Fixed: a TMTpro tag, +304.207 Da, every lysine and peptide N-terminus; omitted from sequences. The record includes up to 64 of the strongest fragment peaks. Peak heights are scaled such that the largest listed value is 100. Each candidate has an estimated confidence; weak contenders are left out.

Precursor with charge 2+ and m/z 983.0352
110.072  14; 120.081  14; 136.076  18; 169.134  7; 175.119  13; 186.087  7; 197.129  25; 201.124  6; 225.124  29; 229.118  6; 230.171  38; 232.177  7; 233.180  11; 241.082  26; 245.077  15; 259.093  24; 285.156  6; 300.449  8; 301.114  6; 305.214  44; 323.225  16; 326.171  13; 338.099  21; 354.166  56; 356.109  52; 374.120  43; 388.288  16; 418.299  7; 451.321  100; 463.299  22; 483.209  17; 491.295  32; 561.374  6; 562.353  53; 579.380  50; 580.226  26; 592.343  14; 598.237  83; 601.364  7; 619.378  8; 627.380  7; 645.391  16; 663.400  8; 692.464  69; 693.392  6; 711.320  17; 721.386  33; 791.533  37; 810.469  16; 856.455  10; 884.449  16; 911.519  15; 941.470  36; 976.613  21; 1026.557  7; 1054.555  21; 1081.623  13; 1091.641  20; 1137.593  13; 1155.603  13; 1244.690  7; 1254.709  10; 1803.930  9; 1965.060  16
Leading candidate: WTEYGLTFTE[Dehydrated]K, probability 90%
Mods: dehydration on E10 | Formula: C81[13C]14H139N15[15N]4O25 | Monoisotopic mass: 1964.0541 Da | Error: +0.9 ppm | Share of listed intensity explained: 39% | Cleavages seen: 10 of 10 | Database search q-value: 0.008 | Protein: Non-selective voltage-gated ion channel VDAC1 (VDAC1, P21796) | Location: 64-74 | Taxon: Homo sapiens
Assignments:
* 451.32 = y1
* 562.35 = y2
* 663.40 = y3
* 810.47 = y4
* 911.52 = y5
* 1081.62 = y7
* 1244.69 = y8
* 491.30 = b1
* 592.34 = b2
* 721.39 = b3
* 884.45 = b4
* 941.47 = b5
* 1054.56 = b6
* 1155.60 = b7
* 645.39 = y3-H2O
* 1137.59 = b7-H2O
* 463.30 = a1
* 693.39 = a3
* 856.46 = a4
* 1026.56 = a6
* 1965.06 = precursor
* 120.08 = imm. F
* 136.08 = imm. Y
* 305.21 = cleaved tag

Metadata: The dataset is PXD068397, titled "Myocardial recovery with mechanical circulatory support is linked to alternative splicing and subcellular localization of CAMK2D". The sample derives from Homo sapiens. The digestion used trypsin. Data acquired on Q Exactive HF-X. Processing: isotope clusters collapsed and converted to charge 1; other peaks left as measured.